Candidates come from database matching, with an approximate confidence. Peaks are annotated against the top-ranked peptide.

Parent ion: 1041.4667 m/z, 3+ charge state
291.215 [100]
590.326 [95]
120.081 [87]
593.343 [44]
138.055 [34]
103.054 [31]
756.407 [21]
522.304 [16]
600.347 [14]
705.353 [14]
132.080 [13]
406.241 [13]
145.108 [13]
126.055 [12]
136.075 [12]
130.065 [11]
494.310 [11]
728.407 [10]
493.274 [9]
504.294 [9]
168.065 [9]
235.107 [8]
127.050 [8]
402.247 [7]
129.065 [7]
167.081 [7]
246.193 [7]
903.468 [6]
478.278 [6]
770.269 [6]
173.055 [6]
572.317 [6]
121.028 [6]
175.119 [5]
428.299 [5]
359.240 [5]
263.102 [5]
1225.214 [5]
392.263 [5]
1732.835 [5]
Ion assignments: 291.22 = y1 +K[iTRAQ4plex]; 406.24 = y2 +D; 493.27 = y3 +S; 590.33 = y4 +P; 705.35 = y5 +D; 359.24 = b2 +[iTRAQ4plex]-LT; 522.30 = b3 +Y; 593.34 = b4 +A; 756.41 = b5 +Y; 903.47 = b6 +F; 572.32 = y4-H2O; 504.29 = b3-H2O; 494.31 = a3; 728.41 = a5; 129.07 = internal AG; 173.06 = internal GD; 235.11 = internal YA; 263.10 = internal FD; 120.08 = immonium F; 136.08 = immonium Y; 145.11 = whole tag
Candidate: [iTRAQ4plex]-LTYAYFAGGDAGDAFDGFDFGDDPSDK[iTRAQ4plex] (90%)
Molecular formula: C136[13C]6H192N30[15N]2O48
Calculated mass: 3121.3709 Da
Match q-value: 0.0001
Measured neutral mass: 3121.378 Da
Order not fixed by the main ion series: L1-T2, A7-D22

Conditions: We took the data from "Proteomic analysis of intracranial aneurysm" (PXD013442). The sample under study is from Homo sapiens. Sample details: material: brain vessel tissue; groups in itraq mix: control and three intracranial aneurysm subgroups (pooled). Protease used: trypsin. The mass spectrometer used was LTQ Orbitrap, with HCD as the fragmentation method.